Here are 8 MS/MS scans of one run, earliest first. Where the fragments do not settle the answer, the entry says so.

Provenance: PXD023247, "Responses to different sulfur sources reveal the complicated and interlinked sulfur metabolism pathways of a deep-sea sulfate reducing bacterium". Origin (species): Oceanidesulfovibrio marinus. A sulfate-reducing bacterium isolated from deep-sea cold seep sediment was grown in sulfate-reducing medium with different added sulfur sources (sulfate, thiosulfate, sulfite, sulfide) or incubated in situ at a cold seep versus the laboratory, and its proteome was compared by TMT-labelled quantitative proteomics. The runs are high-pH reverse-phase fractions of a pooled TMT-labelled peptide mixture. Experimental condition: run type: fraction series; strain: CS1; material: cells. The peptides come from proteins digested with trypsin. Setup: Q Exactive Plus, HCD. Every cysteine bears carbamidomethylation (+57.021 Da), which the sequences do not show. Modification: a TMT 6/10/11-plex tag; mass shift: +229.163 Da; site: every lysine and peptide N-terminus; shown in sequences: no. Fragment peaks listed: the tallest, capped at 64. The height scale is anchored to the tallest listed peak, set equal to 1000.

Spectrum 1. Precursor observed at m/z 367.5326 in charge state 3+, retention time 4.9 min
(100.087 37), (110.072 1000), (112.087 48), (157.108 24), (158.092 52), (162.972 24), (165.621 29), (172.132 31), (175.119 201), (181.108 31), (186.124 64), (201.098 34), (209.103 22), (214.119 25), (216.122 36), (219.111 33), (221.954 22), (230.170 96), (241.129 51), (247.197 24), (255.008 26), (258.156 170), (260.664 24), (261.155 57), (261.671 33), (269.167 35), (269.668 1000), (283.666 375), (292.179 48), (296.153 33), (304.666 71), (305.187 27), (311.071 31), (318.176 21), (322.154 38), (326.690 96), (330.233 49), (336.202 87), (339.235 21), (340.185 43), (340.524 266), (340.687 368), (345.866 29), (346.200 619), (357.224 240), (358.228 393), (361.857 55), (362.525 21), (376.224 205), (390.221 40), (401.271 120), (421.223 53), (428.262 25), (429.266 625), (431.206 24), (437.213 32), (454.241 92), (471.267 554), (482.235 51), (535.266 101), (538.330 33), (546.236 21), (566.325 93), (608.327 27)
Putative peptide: QAHNVM(ox)R
Posterior probability: 0.99
Formula: C42[13C]4H78N15[15N]O13S
Source protein: Tryptophan synthase beta chain (trpB, A0ABX6NHZ3)
Precursor neutral mass: 1099.576 Da
Identified fragments:
(100.087 37) none, (110.072 1000) Imm-H, (112.087 48) Imm-R-NH3, (157.108 24) y1-H2O, (158.092 52) y1-NH3, (162.972 24) none, (165.621 29) none, (172.132 31) none, (175.119 201) y1, (181.108 31) int(AH-CO), (186.124 64) int(NV-CO), (201.098 34) none, (209.103 22) int(AH), (214.119 25) int(NV), (216.122 36) none, (219.111 33) none, (221.954 22) none, (230.170 96) tag ion, (241.129 51) none, (247.197 24) none, (255.008 26) none, (258.156 170) y2-CH4SO, (260.664 24) none, (261.155 57) none, (261.671 33) none, (269.167 35) none, (269.668 1000) none, (283.666 375) b3++, (292.179 48) none, (296.153 33) none, (304.666 71) none, (305.187 27) none, (311.071 31) none, (318.176 21) none, (322.154 38) y2, (326.690 96) none, (330.233 49) a1, (336.202 87) none, (339.235 21) none, (340.185 43) none, (340.524 266) none, (340.687 368) b4++, (345.866 29) none, (346.200 619) p-CH4SO+++, (357.224 240) y3-CH4SO, (358.228 393) b1, (361.857 55) p-NH3+++, (362.525 21) none, (376.224 205) none, (390.221 40) b5++, (401.271 120) a2, (421.223 53) y3, (428.262 25) none, (429.266 625) b2, (431.206 24) none, (437.213 32) none, (454.241 92) none, (471.267 554) y4-CH4SO, (482.235 51) none, (535.266 101) y4, (538.330 33) a3, (546.236 21) none, (566.325 93) b3, (608.327 27) y5-CH4SO

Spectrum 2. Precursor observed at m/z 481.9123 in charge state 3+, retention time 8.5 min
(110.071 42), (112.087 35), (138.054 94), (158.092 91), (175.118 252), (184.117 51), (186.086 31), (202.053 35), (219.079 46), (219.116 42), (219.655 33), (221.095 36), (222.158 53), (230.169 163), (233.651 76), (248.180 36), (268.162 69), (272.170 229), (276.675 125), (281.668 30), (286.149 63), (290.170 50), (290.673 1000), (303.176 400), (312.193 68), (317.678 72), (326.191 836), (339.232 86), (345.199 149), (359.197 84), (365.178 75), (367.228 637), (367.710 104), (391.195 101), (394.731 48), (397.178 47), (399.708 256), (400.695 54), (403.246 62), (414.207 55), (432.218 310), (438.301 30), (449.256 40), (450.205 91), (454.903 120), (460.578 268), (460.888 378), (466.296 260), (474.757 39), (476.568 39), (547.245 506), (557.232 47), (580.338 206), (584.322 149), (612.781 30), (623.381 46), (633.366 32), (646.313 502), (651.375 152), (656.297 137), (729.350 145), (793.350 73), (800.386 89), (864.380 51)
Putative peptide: HVNAM(ox)VDEQR
Posterior probability: 0.99
Formula: C56[13C]4H99N18[15N]O20S
Source protein: Trigger factor (tig, A0A6P1ZGE1)
Precursor neutral mass: 1442.715 Da
Identified fragments:
(110.071 42) Imm-H, (112.087 35) Imm-R-NH3, (138.054 94) none, (158.092 91) y1-NH3, (175.118 252) y1, (184.117 51) b1++, (186.086 31) int(NA), (202.053 35) none, (219.079 46) int(AM(ox)), (219.116 42) none, (219.655 33) none, (221.095 36) none, (222.158 53) none, (230.169 163) tag ion, (233.651 76) b2++, (248.180 36) none, (268.162 69) none, (272.170 229) none, (276.675 125) none, (281.668 30) b3-H2O++, (286.149 63) y2-NH3, (290.170 50) none, (290.673 1000) b3++, (303.176 400) y2, (312.193 68) none, (317.678 72) b4-NH3++, (326.191 836) b4++, (339.232 86) a1, (345.199 149) none, (359.197 84) none, (365.178 75) y6-CH4SO++, (367.228 637) b1, (367.710 104) none, (391.195 101) b5-NH3++, (394.731 48) none, (397.178 47) y6++, (399.708 256) b5++, (400.695 54) none, (403.246 62) none, (414.207 55) y3-H2O, (432.218 310) y3, (438.301 30) a2, (449.256 40) none, (450.205 91) none, (454.903 120) none, (460.578 268) p-CH4SO+++, (460.888 378) none, (466.296 260) b2, (474.757 39) none, (476.568 39) none, (547.245 506) y4, (557.232 47) none, (580.338 206) b3, (584.322 149) none, (612.781 30) none, (623.381 46) a4, (633.366 32) b4-H2O, (646.313 502) y5, (651.375 152) b4, (656.297 137) none, (729.350 145) y6-CH4SO, (793.350 73) y6, (800.386 89) y7-CH4SO, (864.380 51) y7

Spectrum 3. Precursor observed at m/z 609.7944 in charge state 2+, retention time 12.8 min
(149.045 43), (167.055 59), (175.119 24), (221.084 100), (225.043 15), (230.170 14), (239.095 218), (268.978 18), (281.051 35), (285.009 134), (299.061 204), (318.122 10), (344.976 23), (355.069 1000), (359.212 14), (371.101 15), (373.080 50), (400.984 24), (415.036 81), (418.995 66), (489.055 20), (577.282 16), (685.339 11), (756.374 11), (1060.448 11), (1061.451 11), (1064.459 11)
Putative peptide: EYYAQCR
Posterior probability: 0.90
Formula: C50[13C]4H80N13[15N]O16S
Precursor neutral mass: 1217.574 Da
Identified fragments:
(149.045 43) none, (167.055 59) none, (175.119 24) y1, (221.084 100) none, (225.043 15) none, (230.170 14) tag ion, (239.095 218) none, (268.978 18) none, (281.051 35) none, (285.009 134) none, (299.061 204) none, (318.122 10) y2-NH3, (344.976 23) none, (355.069 1000) none, (359.212 14) b1, (371.101 15) none, (373.080 50) none, (400.984 24) none, (415.036 81) none, (418.995 66) none, (489.055 20) none, (577.282 16) none, (685.339 11) b3, (756.374 11) b4, (1060.448 11) none, (1061.451 11) none, (1064.459 11) none

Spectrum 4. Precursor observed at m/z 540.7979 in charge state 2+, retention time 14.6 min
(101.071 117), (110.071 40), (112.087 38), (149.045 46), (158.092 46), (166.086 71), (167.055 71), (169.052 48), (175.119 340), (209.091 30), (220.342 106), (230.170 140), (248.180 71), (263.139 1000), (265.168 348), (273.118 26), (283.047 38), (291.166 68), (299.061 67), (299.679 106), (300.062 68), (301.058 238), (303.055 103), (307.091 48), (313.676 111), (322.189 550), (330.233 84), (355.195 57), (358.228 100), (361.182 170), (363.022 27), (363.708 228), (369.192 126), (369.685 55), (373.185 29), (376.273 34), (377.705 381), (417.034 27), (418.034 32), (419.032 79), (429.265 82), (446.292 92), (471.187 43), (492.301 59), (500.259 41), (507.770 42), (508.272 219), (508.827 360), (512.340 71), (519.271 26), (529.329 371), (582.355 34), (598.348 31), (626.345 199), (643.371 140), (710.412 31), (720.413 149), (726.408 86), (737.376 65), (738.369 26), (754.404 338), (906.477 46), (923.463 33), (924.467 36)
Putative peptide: VYLDADR
Posterior probability: 0.80
Other possibilities: another sequence or form, 0.20
Precursor neutral mass: 1079.581 Da
Identified fragments:
(101.071 117) none, (110.071 40) none, (112.087 38) Imm-R-NH3, (149.045 46) none, (158.092 46) y1-NH3, (166.086 71) none, (167.055 71) none, (169.052 48) none, (175.119 340) y1, (209.091 30) none, (220.342 106) none, (230.170 140) tag ion, (248.180 71) none, (263.139 1000) none, (265.168 348) none, (273.118 26) y2-NH3, (283.047 38) none, (291.166 68) none, (299.061 67) none, (299.679 106) none, (300.062 68) none, (301.058 238) none, (303.055 103) none, (307.091 48) none, (313.676 111) none, (322.189 550) none, (330.233 84) none, (355.195 57) none, (358.228 100) none, (361.182 170) y3, (363.022 27) none, (363.708 228) none, (369.192 126) none, (369.685 55) none, (373.185 29) none, (376.273 34) none, (377.705 381) none, (417.034 27) none, (418.034 32) none, (419.032 79) none, (429.265 82) none, (446.292 92) none, (471.187 43) none, (492.301 59) b2, (500.259 41) none, (507.770 42) none, (508.272 219) none, (508.827 360) none, (512.340 71) none, (519.271 26) none, (529.329 371) none, (582.355 34) none, (598.348 31) none, (626.345 199) none, (643.371 140) none, (710.412 31) none, (720.413 149) b4, (726.408 86) none, (737.376 65) none, (738.369 26) none, (754.404 338) none, (906.477 46) b6, (923.463 33) none, (924.467 36) none

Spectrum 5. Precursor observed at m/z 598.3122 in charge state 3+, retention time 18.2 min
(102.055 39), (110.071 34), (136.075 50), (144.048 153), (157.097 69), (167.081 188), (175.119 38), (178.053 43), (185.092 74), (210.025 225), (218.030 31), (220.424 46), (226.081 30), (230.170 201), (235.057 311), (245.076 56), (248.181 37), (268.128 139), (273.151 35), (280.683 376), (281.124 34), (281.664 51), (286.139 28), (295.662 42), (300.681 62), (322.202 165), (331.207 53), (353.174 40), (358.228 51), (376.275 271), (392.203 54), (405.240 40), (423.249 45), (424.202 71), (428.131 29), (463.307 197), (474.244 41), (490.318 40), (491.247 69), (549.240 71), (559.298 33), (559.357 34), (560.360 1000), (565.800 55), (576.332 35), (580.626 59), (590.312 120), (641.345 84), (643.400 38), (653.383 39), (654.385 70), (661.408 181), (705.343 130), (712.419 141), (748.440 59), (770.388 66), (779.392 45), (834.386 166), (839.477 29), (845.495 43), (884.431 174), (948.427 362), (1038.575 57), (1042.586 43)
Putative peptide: M(ox)NVDENPSTPSK
Posterior probability: 0.99
Formula: C69[13C]8H127N17[15N]2O27S
Source protein: Thioredoxin (trxA, A0A6P1ZII2)
Precursor neutral mass: 1791.915 Da
Identified fragments:
(102.055 39) Imm-E, (110.071 34) none, (136.075 50) none, (144.048 153) none, (157.097 69) int(PS-CO), (167.081 188) int(PS-H2O), (175.119 38) none, (178.053 43) none, (185.092 74) int(PS), (210.025 225) none, (218.030 31) none, (220.424 46) none, (226.081 30) none, (230.170 201) tag ion, (235.057 311) none, (245.076 56) int(DE), (248.181 37) none, (268.128 139) int(PST-H2O), (273.151 35) none, (280.683 376) y3++, (281.124 34) none, (281.664 51) none, (286.139 28) int(PST), (295.662 42) none, (300.681 62) none, (322.202 165) y4-H2O++, (331.207 53) y4++, (353.174 40) none, (358.228 51) none, (376.275 271) y1, (392.203 54) none, (405.240 40) none, (423.249 45) y6++, (424.202 71) none, (428.131 29) none, (463.307 197) y2, (474.244 41) none, (490.318 40) none, (491.247 69) b2, (549.240 71) none, (559.298 33) none, (559.357 34) none, (560.360 1000) y3, (565.800 55) none, (576.332 35) none, (580.626 59) none, (590.312 120) b3, (641.345 84) b4-CH4SO, (643.400 38) y4-H2O, (653.383 39) none, (654.385 70) none, (661.408 181) y4, (705.343 130) b4, (712.419 141) none, (748.440 59) y5, (770.388 66) b5-CH4SO, (779.392 45) none, (834.386 166) b5, (839.477 29) none, (845.495 43) y6, (884.431 174) b6-CH4SO, (948.427 362) b6, (1038.575 57) none, (1042.586 43) none

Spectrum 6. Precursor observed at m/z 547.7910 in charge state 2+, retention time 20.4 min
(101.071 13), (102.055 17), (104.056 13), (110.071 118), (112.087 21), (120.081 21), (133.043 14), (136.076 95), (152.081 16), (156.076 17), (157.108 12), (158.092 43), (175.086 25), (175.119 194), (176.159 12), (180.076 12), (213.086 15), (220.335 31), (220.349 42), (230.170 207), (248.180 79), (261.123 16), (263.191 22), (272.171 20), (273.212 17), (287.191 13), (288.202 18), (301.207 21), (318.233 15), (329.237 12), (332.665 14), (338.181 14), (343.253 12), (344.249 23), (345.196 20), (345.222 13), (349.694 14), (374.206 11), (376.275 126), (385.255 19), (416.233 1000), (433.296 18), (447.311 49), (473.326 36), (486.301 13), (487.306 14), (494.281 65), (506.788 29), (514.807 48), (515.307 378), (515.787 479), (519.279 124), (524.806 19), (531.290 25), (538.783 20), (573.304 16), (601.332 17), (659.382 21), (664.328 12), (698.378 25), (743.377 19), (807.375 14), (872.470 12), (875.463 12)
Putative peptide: DVESM(ox)IR
Posterior probability: 0.90
Formula: C42[13C]4H80N11[15N]O16S
Source protein: ATP-dependent protease ATPase subunit HslU (hslU, A0A6P1ZLK7)
Precursor neutral mass: 1093.567 Da
Identified fragments:
(101.071 13) none, (102.055 17) Imm-E, (104.056 13) none, (110.071 118) none, (112.087 21) Imm-R-NH3, (120.081 21) none, (133.043 14) none, (136.076 95) none, (152.081 16) none, (156.076 17) none, (157.108 12) y1-H2O, (158.092 43) y1-NH3, (175.086 25) none, (175.119 194) y1, (176.159 12) none, (180.076 12) none, (213.086 15) none, (220.335 31) none, (220.349 42) none, (230.170 207) tag ion, (248.180 79) none, (261.123 16) none, (263.191 22) none, (272.171 20) none, (273.212 17) none, (287.191 13) none, (288.202 18) y2, (301.207 21) none, (318.233 15) none, (329.237 12) none, (332.665 14) none, (338.181 14) none, (343.253 12) none, (344.249 23) none, (345.196 20) b1, (345.222 13) none, (349.694 14) none, (374.206 11) none, (376.275 126) none, (385.255 19) none, (416.233 1000) none, (433.296 18) none, (447.311 49) none, (473.326 36) none, (486.301 13) none, (487.306 14) none, (494.281 65) none, (506.788 29) none, (514.807 48) none, (515.307 378) none, (515.787 479) p-CH4SO++, (519.279 124) none, (524.806 19) none, (531.290 25) none, (538.783 20) p-H2O++, (573.304 16) b3, (601.332 17) none, (659.382 21) none, (664.328 12) none, (698.378 25) none, (743.377 19) b5-CH4SO, (807.375 14) b5, (872.470 12) none, (875.463 12) none

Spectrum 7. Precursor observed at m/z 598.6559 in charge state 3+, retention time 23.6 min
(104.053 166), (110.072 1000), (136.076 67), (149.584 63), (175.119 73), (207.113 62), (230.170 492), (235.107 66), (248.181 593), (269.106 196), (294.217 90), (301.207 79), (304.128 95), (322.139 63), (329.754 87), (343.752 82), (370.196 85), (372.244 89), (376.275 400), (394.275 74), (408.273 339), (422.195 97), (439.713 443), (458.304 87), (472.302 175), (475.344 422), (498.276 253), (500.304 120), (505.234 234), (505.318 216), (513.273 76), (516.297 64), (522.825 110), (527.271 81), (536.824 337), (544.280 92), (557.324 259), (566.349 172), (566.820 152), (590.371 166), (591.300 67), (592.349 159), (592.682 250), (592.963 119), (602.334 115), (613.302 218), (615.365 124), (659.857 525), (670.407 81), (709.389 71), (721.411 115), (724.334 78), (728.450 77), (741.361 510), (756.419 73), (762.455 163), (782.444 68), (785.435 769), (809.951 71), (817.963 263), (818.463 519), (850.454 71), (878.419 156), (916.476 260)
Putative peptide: NNLGQLGEHAEGIGR
Posterior probability: 0.55
Other possibilities: TGQVLCTGDGAEK, 0.15; another sequence or form, 0.30
The evidence is split between these peptides.
Precursor neutral mass: 1792.946 Da
Identified fragments for the first candidate:
(104.053 166) none, (110.072 1000) Imm-H, (136.076 67) none, (149.584 63) none, (175.119 73) y1, (207.113 62) none, (230.170 492) tag ion, (235.107 66) none, (248.181 593) none, (269.106 196) none, (294.217 90) none, (301.207 79) none, (304.128 95) none, (322.139 63) none, (329.754 87) none, (343.752 82) none, (370.196 85) y7++, (372.244 89) none, (376.275 400) none, (394.275 74) none, (408.273 339) none, (422.195 97) none, (439.713 443) none, (458.304 87) none, (472.302 175) none, (475.344 422) none, (498.276 253) none, (500.304 120) none, (505.234 234) none, (505.318 216) none, (513.273 76) y5-H2O, (516.297 64) none, (522.825 110) none, (527.271 81) none, (536.824 337) none, (544.280 92) none, (557.324 259) none, (566.349 172) none, (566.820 152) none, (590.371 166) none, (591.300 67) none, (592.349 159) none, (592.682 250) none, (592.963 119) none, (602.334 115) y6, (613.302 218) none, (615.365 124) none, (659.857 525) y13-H2O++, (670.407 81) none, (709.389 71) none, (721.411 115) none, (724.334 78) none, (728.450 77) none, (741.361 510) none, (756.419 73) b5, (762.455 163) none, (782.444 68) none, (785.435 769) none, (809.951 71) none, (817.963 263) none, (818.463 519) none, (850.454 71) none, (878.419 156) none, (916.476 260) none

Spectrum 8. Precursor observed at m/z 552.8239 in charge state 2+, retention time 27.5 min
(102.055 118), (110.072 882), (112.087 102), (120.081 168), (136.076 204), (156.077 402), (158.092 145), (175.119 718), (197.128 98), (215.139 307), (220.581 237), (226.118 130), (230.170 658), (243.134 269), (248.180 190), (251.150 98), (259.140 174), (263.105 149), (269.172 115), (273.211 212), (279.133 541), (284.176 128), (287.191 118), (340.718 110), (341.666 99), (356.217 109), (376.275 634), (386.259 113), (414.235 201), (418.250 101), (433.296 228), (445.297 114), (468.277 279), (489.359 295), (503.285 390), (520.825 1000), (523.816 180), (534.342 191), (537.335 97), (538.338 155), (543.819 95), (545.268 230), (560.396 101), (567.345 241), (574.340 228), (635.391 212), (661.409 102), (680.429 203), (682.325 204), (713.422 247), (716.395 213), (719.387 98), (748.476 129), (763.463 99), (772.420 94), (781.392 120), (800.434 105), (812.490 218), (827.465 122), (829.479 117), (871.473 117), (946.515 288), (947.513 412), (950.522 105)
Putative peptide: GVICGLTR
Posterior probability: 0.90
Formula: C44[13C]4H86N13[15N]O13S
Source protein: Glycerol kinase (glpK, A0A6P1ZDV8)
Precursor neutral mass: 1103.633 Da
Identified fragments:
(102.055 118) none, (110.072 882) none, (112.087 102) Imm-R-NH3, (120.081 168) none, (136.076 204) none, (156.077 402) none, (158.092 145) y1-NH3, (175.119 718) y1, (197.128 98) none, (215.139 307) none, (220.581 237) none, (226.118 130) none, (230.170 658) tag ion, (243.134 269) none, (248.180 190) none, (251.150 98) none, (259.140 174) y2-NH3, (263.105 149) none, (269.172 115) none, (273.211 212) none, (279.133 541) none, (284.176 128) none, (287.191 118) b1, (340.718 110) none, (341.666 99) none, (356.217 109) none, (376.275 634) none, (386.259 113) b2, (414.235 201) none, (418.250 101) none, (433.296 228) none, (445.297 114) none, (468.277 279) none, (489.359 295) none, (503.285 390) none, (520.825 1000) none, (523.816 180) none, (534.342 191) none, (537.335 97) none, (538.338 155) none, (543.819 95) p-H2O++, (545.268 230) none, (560.396 101) none, (567.345 241) none, (574.340 228) none, (635.391 212) none, (661.409 102) none, (680.429 203) none, (682.325 204) none, (713.422 247) none, (716.395 213) b5, (719.387 98) y6, (748.476 129) none, (763.463 99) none, (772.420 94) none, (781.392 120) none, (800.434 105) none, (812.490 218) none, (827.465 122) none, (829.479 117) b6, (871.473 117) none, (946.515 288) none, (947.513 412) none, (950.522 105) none